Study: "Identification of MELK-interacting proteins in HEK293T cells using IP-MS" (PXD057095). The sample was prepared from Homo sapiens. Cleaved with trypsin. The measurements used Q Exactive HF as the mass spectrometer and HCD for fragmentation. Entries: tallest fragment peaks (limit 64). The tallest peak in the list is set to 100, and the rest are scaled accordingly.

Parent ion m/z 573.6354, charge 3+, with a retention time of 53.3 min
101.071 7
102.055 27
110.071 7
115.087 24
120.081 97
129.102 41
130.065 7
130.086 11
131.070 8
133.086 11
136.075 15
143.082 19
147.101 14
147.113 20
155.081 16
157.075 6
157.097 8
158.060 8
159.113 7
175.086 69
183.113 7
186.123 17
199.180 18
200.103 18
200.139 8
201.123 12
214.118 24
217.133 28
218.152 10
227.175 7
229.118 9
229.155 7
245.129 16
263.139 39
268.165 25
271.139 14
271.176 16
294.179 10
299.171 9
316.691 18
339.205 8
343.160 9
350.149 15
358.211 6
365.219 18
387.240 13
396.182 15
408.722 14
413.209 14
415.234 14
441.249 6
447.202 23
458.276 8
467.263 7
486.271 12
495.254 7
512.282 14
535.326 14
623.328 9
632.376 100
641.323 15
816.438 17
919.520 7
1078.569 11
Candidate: AAGVNVEPFW[Oxidation]PGLFAK
Estimated confidence: 0.70
Marked peaks: imm E 102.055, a_2 115.087, imm F 120.081, y_1-H2O 129.102, y_1-NH3 130.086, b_2 143.082, y_1 147.113, internal PG 155.081, internal GV 157.097, y_3++ 183.113, internal VN-CO 186.123, b_3 200.103, y_2-H2O 200.139, y_2-NH3 201.123, internal VN 214.118, internal PF-CO 217.133, y_2 218.152, internal VE 229.118, internal PF 245.129, y_5++ 268.165, internal GVN 271.139, a_4 271.176, b_4 299.171, y_6++ 316.691, internal NVE 343.160, internal FW[Oxidation] 350.149, y_3 365.219, b_5 413.209, internal PGLF 415.234, internal PFW[Oxidation] 447.202, internal PGLFA 486.271, b_6-NH3 495.254, b_6 512.282, y_5 535.326, y_6 632.376, b_7 641.323, y_9 1078.569